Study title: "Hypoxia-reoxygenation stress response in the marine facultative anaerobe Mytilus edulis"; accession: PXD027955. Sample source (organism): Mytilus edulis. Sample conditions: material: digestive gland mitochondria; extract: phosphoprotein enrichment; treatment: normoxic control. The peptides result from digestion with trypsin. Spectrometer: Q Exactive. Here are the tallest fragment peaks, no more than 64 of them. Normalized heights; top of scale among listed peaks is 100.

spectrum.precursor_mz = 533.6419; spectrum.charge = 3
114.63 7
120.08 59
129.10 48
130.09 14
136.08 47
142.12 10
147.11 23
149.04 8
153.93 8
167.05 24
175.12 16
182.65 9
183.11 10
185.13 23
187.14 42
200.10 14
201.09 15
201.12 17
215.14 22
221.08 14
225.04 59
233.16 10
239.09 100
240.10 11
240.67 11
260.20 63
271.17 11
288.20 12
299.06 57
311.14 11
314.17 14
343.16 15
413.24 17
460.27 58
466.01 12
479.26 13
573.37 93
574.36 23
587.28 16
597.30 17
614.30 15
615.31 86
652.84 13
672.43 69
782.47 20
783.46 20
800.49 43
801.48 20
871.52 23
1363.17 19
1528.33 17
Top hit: LTSQANIAQVLAELK
Certainty: near certain
Elemental formula: C70H123N19O23; Monoisotopic mass: 1597.9039 Da; Mass error: -0.0 ppm; Backbone bonds with an ion: 9 of 14; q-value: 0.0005; Protein match: AP complex subunit beta (MEDL_9246, A0A8S3QFL2); Protein positions: 346-360; Protein's organism: Mytilus edulis; Order not shown by the fragments: L1-T2, S3-N6, A12-E13
Labelled peaks: 573.37 [y5] | 615.31 [b6] | 672.43 [y6] | 260.20 [y2] | 460.27 [y4] | 129.10 [y1-H2O] | 800.49 [y7] | 187.14 [a2] | 147.11 [y1] | 185.13 [int. IA] | 871.52 [y8] | 215.14 [b2] | 782.47 [y7-H2O] | 783.46 [y7-NH3] | 413.24 [int. VLAE] | 597.30 [b6-H2O] | 201.09 [int. AE] | 130.09 [y1-NH3] | 200.10 [int. QA] | 314.17 [int. LAE]